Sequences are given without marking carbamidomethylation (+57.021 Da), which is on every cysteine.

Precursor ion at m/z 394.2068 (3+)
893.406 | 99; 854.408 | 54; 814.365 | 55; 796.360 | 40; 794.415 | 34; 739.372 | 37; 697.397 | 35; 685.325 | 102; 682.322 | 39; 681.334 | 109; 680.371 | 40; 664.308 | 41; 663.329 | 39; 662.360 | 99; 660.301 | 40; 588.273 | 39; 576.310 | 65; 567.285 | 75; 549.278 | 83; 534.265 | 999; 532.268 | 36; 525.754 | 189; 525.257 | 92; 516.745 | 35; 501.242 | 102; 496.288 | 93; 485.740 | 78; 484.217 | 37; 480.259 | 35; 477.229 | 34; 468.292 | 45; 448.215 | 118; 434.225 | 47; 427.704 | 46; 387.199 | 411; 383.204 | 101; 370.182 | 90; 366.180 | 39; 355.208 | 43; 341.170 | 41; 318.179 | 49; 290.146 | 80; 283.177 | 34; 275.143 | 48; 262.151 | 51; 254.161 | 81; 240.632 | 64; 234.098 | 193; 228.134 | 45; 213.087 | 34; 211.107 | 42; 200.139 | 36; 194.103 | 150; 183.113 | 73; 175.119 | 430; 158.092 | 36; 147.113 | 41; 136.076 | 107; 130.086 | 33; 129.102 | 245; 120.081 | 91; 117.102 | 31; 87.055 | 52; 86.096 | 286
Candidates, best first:
1) LPREPSNPDR | 0.99
Elemental formula: C49H81N17O17; Share of listed intensity explained: 65%; Bonds covered: 9 of 9; Observed mass: 1179.599 Da; Order taken from the database: none
Assignments:
893.406 | 99 none; 854.408 | 54 none; 814.365 | 55 y7; 796.360 | 40 y7-H2O; 794.415 | 34 b7; 739.372 | 37 none; 697.397 | 35 none; 685.325 | 102 y6; 682.322 | 39 none; 681.334 | 109 internal-PREPSN; 680.371 | 40 b6; 664.308 | 41 none; 663.329 | 39 none; 662.360 | 99 b6-H2O; 660.301 | 40 none; 588.273 | 39 y5; 576.310 | 65 b5-NH3; 567.285 | 75 internal-PREPS; 549.278 | 83 none; 534.265 | 999 y9++; 532.268 | 36 none; 525.754 | 189 y9-NH3++; 525.257 | 92 y9-H2O++; 516.745 | 35 none; 501.242 | 102 y4; 496.288 | 93 b4; 485.740 | 78 y8++; 484.217 | 37 y4-NH3; 480.259 | 35 internal-PREP; 477.229 | 34 y8-NH3++; 468.292 | 45 a4; 448.215 | 118 none; 434.225 | 47 none; 427.704 | 46 none; 387.199 | 411 y3; 383.204 | 101 internal-PRE; 370.182 | 90 none; 366.180 | 39 none; 355.208 | 43 none; 341.170 | 41 none; 318.179 | 49 none; 290.146 | 80 y2; 283.177 | 34 none; 275.143 | 48 none; 262.151 | 51 none; 254.161 | 81 internal-PR; 240.632 | 64 none; 234.098 | 193 none; 228.134 | 45 none; 213.087 | 34 internal-PD; 211.107 | 42 none; 200.139 | 36 none; 194.103 | 150 y3++; 183.113 | 73 none; 175.119 | 430 y1; 158.092 | 36 y1-NH3; 147.113 | 41 none; 136.076 | 107 none; 130.086 | 33 none; 129.102 | 245 none; 120.081 | 91 none; 117.102 | 31 none; 87.055 | 52 imm N; 86.096 | 286 imm L/I

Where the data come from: Material from Mus musculus was analysed. Experimental condition: material: keratinocytes; genotype: Cre-inducible TurboID-MAP3K1 transgenic. Enzymatic digestion was performed using trypsin. MS/MS on Orbitrap Eclipse, fragmentation by HCD.